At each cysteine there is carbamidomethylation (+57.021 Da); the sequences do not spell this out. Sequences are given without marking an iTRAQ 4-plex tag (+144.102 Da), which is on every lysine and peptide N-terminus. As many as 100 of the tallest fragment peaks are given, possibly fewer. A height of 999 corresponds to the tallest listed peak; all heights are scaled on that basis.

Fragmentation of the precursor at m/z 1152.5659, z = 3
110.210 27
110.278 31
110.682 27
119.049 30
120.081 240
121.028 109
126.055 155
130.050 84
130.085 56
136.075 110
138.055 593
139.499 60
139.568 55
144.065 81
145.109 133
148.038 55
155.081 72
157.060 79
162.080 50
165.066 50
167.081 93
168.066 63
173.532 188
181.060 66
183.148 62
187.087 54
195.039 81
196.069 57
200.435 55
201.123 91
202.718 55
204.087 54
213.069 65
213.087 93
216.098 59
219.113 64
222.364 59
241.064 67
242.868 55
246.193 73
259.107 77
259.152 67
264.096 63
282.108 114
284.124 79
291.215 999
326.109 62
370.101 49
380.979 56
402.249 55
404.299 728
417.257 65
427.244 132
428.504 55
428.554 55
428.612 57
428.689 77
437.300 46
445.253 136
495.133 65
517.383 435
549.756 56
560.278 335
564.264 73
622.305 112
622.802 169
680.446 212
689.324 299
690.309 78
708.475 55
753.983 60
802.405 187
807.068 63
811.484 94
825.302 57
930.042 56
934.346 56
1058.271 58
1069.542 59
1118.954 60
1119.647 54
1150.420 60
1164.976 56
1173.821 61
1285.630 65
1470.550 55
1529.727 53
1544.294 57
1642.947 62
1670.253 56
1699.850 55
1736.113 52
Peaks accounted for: {"291.22": "y1 +K", "404.30": "y2 +L", "517.38": "y3 +L", "680.45": "y4 +Y", "811.48": "y5 +M", "259.15": "b1 +N", "445.25": "b3 +SV", "560.28": "b4 +D", "689.32": "b5 +E", "802.41": "b6 +L", "427.24": "b3-H2O", "417.26": "a3", "216.10": "SQ internal", "120.08": "imm F", "136.08": "imm Y", "145.11": "intact tag"}
Peptide call: NSVDELNNNVEAVSQTSSSSFQYMYLLK
How sure: good
Other possibilities: nothing close
Modifications: only the fixed ones; Matched intensity: 43%; Organism: Homo sapiens; Measured neutral mass: 3454.676 Da; Stretches of unproven order: S2-V3, N7-Y23

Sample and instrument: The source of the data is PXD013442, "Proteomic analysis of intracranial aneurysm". Origin (species): Homo sapiens. Sample details: material: brain vessel tissue; groups in itraq mix: control and three intracranial aneurysm subgroups (pooled). The proteins had been digested by trypsin. Tandem mass spectra were obtained on LTQ Orbitrap by means of HCD fragmentation.